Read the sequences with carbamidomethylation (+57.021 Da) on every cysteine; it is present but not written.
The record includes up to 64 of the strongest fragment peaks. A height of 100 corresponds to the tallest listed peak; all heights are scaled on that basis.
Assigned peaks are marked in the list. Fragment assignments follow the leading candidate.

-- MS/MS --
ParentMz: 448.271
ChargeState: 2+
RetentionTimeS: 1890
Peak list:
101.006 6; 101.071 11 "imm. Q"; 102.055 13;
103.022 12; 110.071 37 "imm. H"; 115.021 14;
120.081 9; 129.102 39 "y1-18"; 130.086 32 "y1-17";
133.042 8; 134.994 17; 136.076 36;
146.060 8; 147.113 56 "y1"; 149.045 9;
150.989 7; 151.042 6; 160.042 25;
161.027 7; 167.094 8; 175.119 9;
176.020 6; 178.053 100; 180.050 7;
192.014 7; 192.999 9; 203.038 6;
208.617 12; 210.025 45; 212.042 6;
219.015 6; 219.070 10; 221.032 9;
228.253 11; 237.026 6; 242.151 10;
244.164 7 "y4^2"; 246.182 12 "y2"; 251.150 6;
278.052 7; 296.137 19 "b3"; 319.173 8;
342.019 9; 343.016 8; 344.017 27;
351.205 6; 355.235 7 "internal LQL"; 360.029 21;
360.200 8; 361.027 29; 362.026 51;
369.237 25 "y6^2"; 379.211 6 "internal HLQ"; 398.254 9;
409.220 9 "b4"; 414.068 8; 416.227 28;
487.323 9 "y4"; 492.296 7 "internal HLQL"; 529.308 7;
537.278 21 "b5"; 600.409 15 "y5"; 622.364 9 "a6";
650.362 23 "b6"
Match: TGHLQLVK (secure)
Mods: none
Elemental formula: C40H70N12O11
Theoretical neutral mass: 894.5287 Da
Intensity explained: 34%
Bond coverage: 6 of 7
Source protein: Clathrin heavy chain (LOC112455739, A0A6J1PUT8)
Protein positions: 1442-1449

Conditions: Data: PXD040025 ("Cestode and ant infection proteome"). The sample material stems from Temnothorax nylanderi. For digestion, trypsin was used. Instrument: Q Exactive HF, HCD.